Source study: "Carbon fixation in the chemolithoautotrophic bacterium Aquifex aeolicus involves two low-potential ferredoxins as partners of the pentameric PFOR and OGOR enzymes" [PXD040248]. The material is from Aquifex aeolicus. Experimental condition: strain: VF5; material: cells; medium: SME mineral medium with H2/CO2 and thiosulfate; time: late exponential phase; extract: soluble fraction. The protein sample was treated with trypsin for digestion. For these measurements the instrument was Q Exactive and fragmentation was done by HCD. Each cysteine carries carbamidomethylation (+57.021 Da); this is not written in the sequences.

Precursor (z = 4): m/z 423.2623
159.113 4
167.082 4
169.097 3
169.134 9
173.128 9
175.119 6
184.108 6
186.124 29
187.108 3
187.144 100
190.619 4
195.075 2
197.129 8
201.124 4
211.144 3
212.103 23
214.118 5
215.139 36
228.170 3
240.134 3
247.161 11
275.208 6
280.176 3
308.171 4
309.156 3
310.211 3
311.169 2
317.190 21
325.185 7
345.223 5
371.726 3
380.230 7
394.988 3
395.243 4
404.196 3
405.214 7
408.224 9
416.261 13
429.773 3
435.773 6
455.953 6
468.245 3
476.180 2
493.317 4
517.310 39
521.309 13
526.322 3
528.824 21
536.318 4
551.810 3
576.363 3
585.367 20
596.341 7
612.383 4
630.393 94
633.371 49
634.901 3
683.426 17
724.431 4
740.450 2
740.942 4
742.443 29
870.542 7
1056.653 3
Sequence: IPNPVLSVKPLQEKK - very high
Modifications: none
Molecular formula: C78H136N20O21
Calculated monoisotopic mass: 1689.0189 Da
Backbone bonds with an ion: 9 of 14
Organism: Aquifex aeolicus
Stretches of unproven order: S7-V8, P10-E13
Peak labels: 211.144 -> b2, 275.208 -> y2, 309.156 -> int. PNP, 310.211 -> int. PVL, 311.169 -> int. NPV, 325.185 -> b3, 371.726 -> y6(2+), 405.214 -> b4-NH3, 408.224 -> int. PNPV, 435.773 -> y7(2+), 455.953 -> y12(3+), 468.245 -> int. PLQE, 493.317 -> a5, 521.309 -> b5, 526.322 -> y14(3+), 528.824 -> y9(2+), 576.363 -> y10-H2O(2+), 585.367 -> y10(2+), 596.341 -> int. PLQEK, 634.901 -> y11(2+), 683.426 -> y12(2+), 724.431 -> y6-H2O, 740.450 -> y13(2+), 742.443 -> y6, 870.542 -> y7
Likely interfering peptide: TILTAIGR (2+), giving 175.119 -> y1, 215.139 -> b2, 345.223 -> y3, 416.261 -> y4, 517.310 -> y5, 630.393 -> y6